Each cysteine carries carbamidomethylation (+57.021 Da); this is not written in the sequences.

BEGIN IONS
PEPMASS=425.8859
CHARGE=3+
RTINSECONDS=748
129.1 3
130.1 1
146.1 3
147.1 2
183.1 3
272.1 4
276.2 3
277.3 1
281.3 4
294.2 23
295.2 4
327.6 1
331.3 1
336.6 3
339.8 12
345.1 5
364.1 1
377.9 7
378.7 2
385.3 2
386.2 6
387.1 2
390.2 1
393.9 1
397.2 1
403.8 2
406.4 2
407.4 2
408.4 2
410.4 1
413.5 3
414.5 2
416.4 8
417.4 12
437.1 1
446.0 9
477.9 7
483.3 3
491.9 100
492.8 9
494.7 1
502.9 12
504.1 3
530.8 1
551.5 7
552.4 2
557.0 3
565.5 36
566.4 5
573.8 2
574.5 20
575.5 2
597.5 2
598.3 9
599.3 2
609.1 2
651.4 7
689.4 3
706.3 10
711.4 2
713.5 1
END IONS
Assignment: RN[+0.9840]NPDRVEFK
ID confidence: probable
Other candidates: RNN[+0.9840]PDRVEFK - outside chance
The doubt is over which residue is modified.
Chemical formula: C54H86N18O18
Calculated monoisotopic mass: 1274.6367 Da
Precursor mass error: -0.7 ppm
Matched intensity: 56%
Bond coverage: 6 of 9
Order not fixed by the main ion series: R1-N2, R6-E8
Ions assigned for the first candidate: b8^2 = 491.9, b9^2 = 565.5, y2 = 294.2, y5^2 = 339.8, y8^2 = 502.9, b5 = 598.3, y7^2 = 446.0, b3 = 386.2, b2 = 272.1, b4 = 483.3, y2-H2O = 276.2, b3 M+1 = 387.1, b5 M+1 = 599.3

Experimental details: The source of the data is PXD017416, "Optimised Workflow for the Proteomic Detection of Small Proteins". Species sampled: Bacillus subtilis subsp. subtilis str. 168. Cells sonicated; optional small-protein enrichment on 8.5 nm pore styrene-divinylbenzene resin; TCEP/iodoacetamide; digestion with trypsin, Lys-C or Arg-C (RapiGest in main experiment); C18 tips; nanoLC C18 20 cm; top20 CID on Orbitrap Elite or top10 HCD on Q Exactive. Experimental condition: strain: 168 trp+; material: cells (intracellular proteins); extract: Lys-C digest; method: LTQ Orbitrap Elite, CID. Cleaved with trypsin. The data were collected using CID fragmentation. MS2 resolution: low (0.5 m/z tolerance).